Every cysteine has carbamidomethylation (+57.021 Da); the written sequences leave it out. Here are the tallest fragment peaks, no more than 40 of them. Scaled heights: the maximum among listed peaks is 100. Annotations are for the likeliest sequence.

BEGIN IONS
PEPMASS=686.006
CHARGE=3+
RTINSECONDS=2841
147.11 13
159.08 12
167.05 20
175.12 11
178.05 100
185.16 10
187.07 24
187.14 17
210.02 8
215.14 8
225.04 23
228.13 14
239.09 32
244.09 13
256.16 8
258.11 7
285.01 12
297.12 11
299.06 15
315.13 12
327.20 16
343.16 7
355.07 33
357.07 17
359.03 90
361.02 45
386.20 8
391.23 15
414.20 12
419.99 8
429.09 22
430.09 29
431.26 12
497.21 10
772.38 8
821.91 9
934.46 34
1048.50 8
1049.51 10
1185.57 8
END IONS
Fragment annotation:
- y1 +K, 147.11
- y4 +NGI, 431.26
- y8, 934.46
- y9 +N, 1048.50
- y10 +H, 1185.57
- y14^2, 772.38
- y15^2 +V, 821.91
- b2 +AD, 187.07
- b3 +A, 258.11
- b4 +G, 315.13
- b5 +V, 414.20
- b4-H2O, 297.12
- a2, 159.08
- a5, 386.20
- internal-AGV, 228.13
- internal-DAG, 244.09
- internal-GVV, 256.16
- internal-AGVV, 327.20
- internal-DAGV, 343.16
- y9 iso1, 1049.51
Proposed peptides:
  ADAGVVISASHNPYQDNGIK (confidence 99%)
Calculated monoisotopic mass: 2055.0021 Da | Matched intensity: 32% | Order taken from the database: A1-D2, I7-S10, P13-D16, N17-I19

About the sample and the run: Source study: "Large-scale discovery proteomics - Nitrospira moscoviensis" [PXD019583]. The biological material was derived from Nitrospira moscoviensis. Proteolytic enzyme: trypsin. Run on Q Exactive.